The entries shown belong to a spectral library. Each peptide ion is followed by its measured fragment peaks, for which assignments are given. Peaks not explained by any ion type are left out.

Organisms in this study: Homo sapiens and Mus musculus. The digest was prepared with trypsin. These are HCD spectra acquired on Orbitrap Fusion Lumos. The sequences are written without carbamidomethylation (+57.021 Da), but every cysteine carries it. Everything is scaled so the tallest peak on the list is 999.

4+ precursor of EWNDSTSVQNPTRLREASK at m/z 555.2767
<peaks>
743.412(999) "y13++"
650.362(658) "y11++"
837.452(478) "y15++"
793.935(475) "y14++"
699.896(466) "y12++"
298.120(377) "b2-H2O"
529.627(301) "y14+++"
495.944(255) "y13+++"
558.971(242) "y15+++ M+1"
558.637(214) "y15+++"
586.330(204) "y10++"
288.135(191) "a2"
635.328(165) "y17+++ M+1"
596.979(161) "y16+++"
894.965(135) "y16++"
641.851(127) "y11-NH3++"
634.994(119) "y17+++"
529.311(118) "y9++"
412.163(118) "b3-H2O"
734.903(96) "y13-NH3++"
466.933(83) "y12+++"
527.190(82) "b4-H2O"
147.113(82) "y1"
641.356(62) "y11-H2O++"
734.407(60) "y13-H2O++"
159.092(58) "Imm-W"
</peaks>
Posterior probability: 0.99

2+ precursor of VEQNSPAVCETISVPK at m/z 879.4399
<peaks>
1200.625(999) "y11"
244.166(580) "y2"
933.469(357) "y8"
1287.658(283) "y12"
1401.700(210) "y13"
1032.536(167) "y9"
558.251(152) "b5"
229.118(140) "b2"
357.177(133) "b3"
243.109(122) "internal-QN"
201.123(108) "a2"
430.266(103) "y4"
330.141(96) "internal-QNS"
312.130(93) "internal-QNS-H2O"
1103.573(85) "y10"
600.819(84) "y11++"
658.285(73) "internal-PAVCET"
644.397(70) "y6"
226.155(69) "y2-H2O"
773.440(65) "y7"
240.098(64) "internal-EQ-H2O"
540.241(59) "b5-H2O"
258.109(58) "internal-EQ"
471.220(57) "b4"
557.238(49) "internal-PAVCE"
756.379(48) "y14-H2O++"
709.313(47) "b7-NH3"
343.234(45) "y3"
825.411(43) "b8"
543.349(39) "y5"
354.141(39) "internal-EQN-H2O"
391.128(37) "internal-CET"
372.151(36) "internal-EQN"
202.082(36) "internal-NS"
459.183(35) "internal-EQNS"
1512.725(34) "y14-NH3"
726.342(30) "b7"
</peaks>
Posterior probability: 0.99